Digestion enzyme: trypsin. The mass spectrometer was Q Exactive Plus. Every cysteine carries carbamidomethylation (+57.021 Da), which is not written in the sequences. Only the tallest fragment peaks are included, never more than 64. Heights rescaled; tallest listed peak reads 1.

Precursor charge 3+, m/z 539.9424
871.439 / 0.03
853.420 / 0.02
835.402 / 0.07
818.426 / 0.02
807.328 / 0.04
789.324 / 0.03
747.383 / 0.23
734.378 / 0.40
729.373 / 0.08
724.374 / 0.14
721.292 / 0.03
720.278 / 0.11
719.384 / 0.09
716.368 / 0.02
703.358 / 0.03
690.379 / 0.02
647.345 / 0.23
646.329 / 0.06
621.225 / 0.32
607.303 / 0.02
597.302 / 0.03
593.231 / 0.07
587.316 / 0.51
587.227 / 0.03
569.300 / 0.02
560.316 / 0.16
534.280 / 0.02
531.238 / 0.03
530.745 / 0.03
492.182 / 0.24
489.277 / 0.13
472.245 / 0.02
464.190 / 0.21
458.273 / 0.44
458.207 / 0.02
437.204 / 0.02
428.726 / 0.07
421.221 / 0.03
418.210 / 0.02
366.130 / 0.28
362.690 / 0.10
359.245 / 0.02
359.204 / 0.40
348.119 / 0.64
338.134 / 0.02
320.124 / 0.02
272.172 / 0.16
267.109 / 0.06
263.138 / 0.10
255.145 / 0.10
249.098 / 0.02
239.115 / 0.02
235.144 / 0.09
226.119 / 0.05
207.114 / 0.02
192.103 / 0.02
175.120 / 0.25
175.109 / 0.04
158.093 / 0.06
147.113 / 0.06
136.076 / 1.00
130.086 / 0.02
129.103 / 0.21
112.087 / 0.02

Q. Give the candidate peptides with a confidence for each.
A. YTRPQTHSSASGGIR
Est. probability: 99%

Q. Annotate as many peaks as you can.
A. 112.087 [imm(R-NH3)] | 136.076 [imm(Y)] | 158.093 [y1-NH3] | 175.120 [y1] | 421.221 [b3] | 472.245 [y5-NH3] | 489.277 [y5] | 560.316 [y6] | 646.329 [b5] | 647.345 [y7] | 716.368 [y8-H2O] | 719.384 [a6] | 729.373 [b6-H2O] | 734.378 [y8] | 747.383 [b6] | 853.420 [y9-H2O] | 871.439 [y9]